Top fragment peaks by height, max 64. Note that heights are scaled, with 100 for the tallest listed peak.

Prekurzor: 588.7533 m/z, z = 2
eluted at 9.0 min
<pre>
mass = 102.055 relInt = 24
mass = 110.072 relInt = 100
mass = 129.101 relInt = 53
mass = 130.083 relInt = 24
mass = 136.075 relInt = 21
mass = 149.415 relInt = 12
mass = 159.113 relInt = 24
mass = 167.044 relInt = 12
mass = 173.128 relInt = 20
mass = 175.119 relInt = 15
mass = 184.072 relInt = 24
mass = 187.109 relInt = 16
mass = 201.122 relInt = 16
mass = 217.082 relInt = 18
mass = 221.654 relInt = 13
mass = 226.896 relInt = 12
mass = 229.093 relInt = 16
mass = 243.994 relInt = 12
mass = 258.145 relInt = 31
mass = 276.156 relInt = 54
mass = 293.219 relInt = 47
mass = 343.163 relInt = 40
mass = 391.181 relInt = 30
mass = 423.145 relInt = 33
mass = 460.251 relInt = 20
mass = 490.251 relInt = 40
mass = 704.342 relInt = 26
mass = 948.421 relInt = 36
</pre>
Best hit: NNDEDVVDEK, 0.99
Modified residues: none
Mass error: -1.9 ppm
Matched intensity: 39%
Bond coverage: 5 of 9
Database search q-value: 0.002
Precursor neutral mass: 1175.492 Da
Assigned peaks:
- 276.156: y2+
- 391.181: y3+
- 490.251: y4+
- 704.342: y6+
- 948.421: y8+
- 229.093: b2+
- 129.101: y1-H2O+
- 258.145: y2-H2O+
- 102.055: imm E

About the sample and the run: The biological material was derived from Arabidopsis thaliana. Sample details: extract: anti-GFP immunoprecipitation. The proteins had been digested by trypsin. The experiment used Orbitrap Exploris 480 as its mass spectrometer.